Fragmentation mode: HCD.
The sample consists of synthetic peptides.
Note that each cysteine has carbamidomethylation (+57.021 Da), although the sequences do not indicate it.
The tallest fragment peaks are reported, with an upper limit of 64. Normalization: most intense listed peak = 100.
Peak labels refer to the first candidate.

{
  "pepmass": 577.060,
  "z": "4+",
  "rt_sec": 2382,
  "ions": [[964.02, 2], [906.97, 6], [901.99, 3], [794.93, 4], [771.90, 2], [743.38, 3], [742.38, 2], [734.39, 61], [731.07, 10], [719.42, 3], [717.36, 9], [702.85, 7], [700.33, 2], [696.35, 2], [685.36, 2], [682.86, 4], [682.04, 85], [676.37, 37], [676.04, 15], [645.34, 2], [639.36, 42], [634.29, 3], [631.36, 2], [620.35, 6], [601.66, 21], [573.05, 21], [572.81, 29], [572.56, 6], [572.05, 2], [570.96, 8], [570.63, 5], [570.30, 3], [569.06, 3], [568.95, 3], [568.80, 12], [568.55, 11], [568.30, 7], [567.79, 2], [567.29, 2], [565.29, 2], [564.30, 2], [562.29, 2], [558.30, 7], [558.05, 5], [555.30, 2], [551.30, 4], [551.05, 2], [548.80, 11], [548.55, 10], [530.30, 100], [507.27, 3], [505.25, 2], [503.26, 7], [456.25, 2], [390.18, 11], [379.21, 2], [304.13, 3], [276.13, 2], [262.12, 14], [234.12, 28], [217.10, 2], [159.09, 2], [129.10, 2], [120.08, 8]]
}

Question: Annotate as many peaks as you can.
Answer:
120.08,imm. F
234.12,a2+
262.12,b2+
276.13,internal FQ
379.21,y3+
390.18,b3+
456.25,internal QIVD
503.26,b4+
507.27,y4+
530.30,y13+++
548.55,y18++++
548.80,y18++++ isotope
572.56,p-H2O++++
572.81,p-NH3++++
573.05,p-NH3++++ isotope
601.66,y15+++
620.35,y5+
639.36,y16+++
682.04,y17+++
700.33,b6-NH3+
717.36,b6+
719.42,y6+
731.07,y18+++
794.93,y13++
901.99,y15++
964.02,b16++

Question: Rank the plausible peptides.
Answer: NFQIVDPKHQEHLVLQFGR
Estimated confidence: 0.99